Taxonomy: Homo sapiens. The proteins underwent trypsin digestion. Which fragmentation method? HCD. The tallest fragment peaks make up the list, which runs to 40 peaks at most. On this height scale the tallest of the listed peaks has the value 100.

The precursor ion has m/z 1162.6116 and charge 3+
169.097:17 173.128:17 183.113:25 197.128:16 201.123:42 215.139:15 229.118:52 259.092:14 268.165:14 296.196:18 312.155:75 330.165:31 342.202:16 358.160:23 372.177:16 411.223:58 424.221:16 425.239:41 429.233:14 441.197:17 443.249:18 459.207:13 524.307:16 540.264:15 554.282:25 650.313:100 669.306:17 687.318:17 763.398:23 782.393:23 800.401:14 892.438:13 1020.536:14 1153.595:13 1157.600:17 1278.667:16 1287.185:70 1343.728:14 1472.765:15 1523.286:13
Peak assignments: y3 +NYK 424.22, y5 +PE 650.31, y6 +L 763.40, y7 +E 892.44, y8 +K 1020.54, y9 +H 1157.60, y18²⁺ 1153.60, y21²⁺ +PAV 1287.19, y24²⁺ +EEL 1472.77, b2 +ID 229.12, b3 +L 342.20, b4 +T 443.25, b7 +VEE 800.40, y21-NH3²⁺ 1278.67, b4-H2O 425.24, b5-H2O 524.31, b7-H2O 782.39, b26-NH3²⁺ 1523.29, a2 201.12, internal PA 169.10, internal LT-H2O 197.13, internal LT 215.14, internal EE 259.09, internal PAV 268.17, internal DLT-H2O 312.16, internal DLT 330.17, internal VEE 358.16, internal EEL 372.18, internal ELPA 411.22, internal DLTV 429.23, internal TVEE 459.21
Call: IDLTVEELPAVYTGLFYKLYHKELPENYK
Conf.: firm, 99%
Other possibilities: nothing close
PTMs: none
Molecular formula: C166H249N35O47
Monoisotopic mass: 3484.8170 Da
Error: -1.2 ppm
Explained intensity: 84%
Measured neutral mass: 3484.813 Da
Order not shown by the fragments: I1-D2, P9-V11, Y12-Y20, P25-E26, N27-K29